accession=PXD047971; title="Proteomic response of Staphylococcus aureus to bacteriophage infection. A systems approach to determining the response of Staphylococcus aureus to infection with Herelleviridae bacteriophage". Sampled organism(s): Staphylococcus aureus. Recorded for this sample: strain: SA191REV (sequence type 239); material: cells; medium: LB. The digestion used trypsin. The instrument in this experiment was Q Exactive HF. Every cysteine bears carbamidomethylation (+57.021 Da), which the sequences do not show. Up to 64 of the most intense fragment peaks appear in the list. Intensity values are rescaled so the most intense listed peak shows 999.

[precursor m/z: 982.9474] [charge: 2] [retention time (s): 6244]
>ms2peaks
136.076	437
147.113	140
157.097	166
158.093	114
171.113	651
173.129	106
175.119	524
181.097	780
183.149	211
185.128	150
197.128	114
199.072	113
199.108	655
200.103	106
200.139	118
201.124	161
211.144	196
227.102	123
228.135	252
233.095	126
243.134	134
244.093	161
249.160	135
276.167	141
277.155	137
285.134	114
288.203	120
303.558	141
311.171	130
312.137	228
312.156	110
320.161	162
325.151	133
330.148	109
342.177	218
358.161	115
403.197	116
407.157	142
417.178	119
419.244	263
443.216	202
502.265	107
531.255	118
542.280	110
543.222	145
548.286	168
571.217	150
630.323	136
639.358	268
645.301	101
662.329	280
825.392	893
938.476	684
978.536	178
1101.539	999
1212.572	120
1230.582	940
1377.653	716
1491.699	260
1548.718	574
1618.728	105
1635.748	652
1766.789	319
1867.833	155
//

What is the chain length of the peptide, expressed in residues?
It contains 16 residues.

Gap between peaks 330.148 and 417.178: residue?
Gap 87.030: serine (S), residue mass 87.032.

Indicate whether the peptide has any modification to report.
No, none to report.

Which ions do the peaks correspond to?
136.076,imm(Y)
158.093,y1-NH3
171.113,a2
175.119,y1
181.097,b2-H2O
199.108,b2
233.095,int TM
244.093,int NE
249.160,int YI-CO
277.155,int YI
288.203,y2
312.137,b3-H2O
330.148,b3
407.157,int YNE
417.178,b4
419.244,y3
531.255,y4-NH3
548.286,y4
571.217,b6-NH3
645.301,y5-NH3
662.329,y5
825.392,y6
938.476,y7
1101.539,y8
1212.572,y9-H2O
1230.582,y9
1377.653,y10
1491.699,y11
1548.718,y12
1618.728,y13-NH3
1635.748,y13
1766.789,y14
1867.833,y15

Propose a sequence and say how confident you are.
PTMSGNFEYIYNEMLR
Certainty: 0.99

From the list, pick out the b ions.
b2, b3 and b4.

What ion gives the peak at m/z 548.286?
At m/z 548.286 the ion is y4, which denotes the last 4 residues (EMLR), charge 1+.

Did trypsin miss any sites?
No, none.

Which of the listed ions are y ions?
y1, y2, y3, y4, y5, y6, y7, y8, y9, y10, y11, y12, y13, y14 and y15.